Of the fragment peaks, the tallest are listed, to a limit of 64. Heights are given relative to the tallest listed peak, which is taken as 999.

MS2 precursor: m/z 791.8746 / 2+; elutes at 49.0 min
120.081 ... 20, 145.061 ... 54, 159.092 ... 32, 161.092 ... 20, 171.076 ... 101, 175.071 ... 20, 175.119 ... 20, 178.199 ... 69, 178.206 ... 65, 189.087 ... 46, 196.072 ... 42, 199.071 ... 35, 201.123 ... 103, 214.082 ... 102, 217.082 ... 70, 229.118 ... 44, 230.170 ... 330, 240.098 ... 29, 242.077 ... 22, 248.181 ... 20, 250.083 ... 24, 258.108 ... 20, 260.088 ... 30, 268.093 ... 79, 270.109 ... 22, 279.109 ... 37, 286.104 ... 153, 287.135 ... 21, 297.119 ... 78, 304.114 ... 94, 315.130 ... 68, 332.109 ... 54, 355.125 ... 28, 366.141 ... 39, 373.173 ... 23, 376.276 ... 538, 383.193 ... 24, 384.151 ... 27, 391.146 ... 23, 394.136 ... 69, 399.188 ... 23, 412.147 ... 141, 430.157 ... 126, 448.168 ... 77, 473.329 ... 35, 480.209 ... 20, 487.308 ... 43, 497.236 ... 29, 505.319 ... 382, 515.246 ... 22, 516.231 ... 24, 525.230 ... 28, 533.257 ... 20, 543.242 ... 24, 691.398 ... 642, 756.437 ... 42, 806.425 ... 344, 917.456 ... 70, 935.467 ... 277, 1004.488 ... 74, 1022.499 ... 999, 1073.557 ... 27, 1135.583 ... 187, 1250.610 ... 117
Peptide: GSSTDISEDWEK[TMT6plex] [very strong]
Molecular formula: C64[13C]4H104N15[15N]O27
Intensity explained: 81%
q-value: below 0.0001
Species: Mus musculus
Neutral mass: 1581.735 Da
Residues whose order the peaks leave open: G1-S2, S3-T4
Ion assignments:
y1: 376.276
y2: 505.319
y3: 691.398
y4: 806.425
y5: 935.467
y6: 1022.499
y7: 1135.583
y8: 1250.610
b2: 145.061
b5: 448.168
y2-H2O: 487.308
y5-H2O: 917.456
y6-H2O: 1004.488
b3-H2O: 214.082
b4-H2O: 315.130
b5-H2O: 430.157
b6-H2O: 543.242
internal ST-CO: 161.092
internal ST-H2O: 171.076
internal SS: 175.071
internal ST: 189.087
internal TD-H2O: 199.071
internal IS: 201.123
internal TD: 217.082
internal DI: 229.118
internal STD-H2O: 286.104
internal STD: 304.114
internal SED: 332.109
internal SSTD: 391.146
W immonium: 159.092
cleaved tag: 230.170

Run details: This one is from Mus musculus. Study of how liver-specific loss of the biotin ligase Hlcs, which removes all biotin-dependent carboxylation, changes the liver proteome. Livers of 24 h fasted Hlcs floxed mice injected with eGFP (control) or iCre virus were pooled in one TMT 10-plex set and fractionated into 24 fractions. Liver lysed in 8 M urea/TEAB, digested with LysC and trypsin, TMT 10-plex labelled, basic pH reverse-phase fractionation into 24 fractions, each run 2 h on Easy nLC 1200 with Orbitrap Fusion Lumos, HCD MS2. Recorded for this sample: run type: fraction series; material: liver; genotype: Hlcs floxed; time: 24 h fasted; tmt mix: eGFP-injected control and iCre-injected Hlcs liver knockout; fraction: 14. Proteolysis was carried out with trypsin. MS/MS on Orbitrap Fusion Lumos, fragmentation by HCD.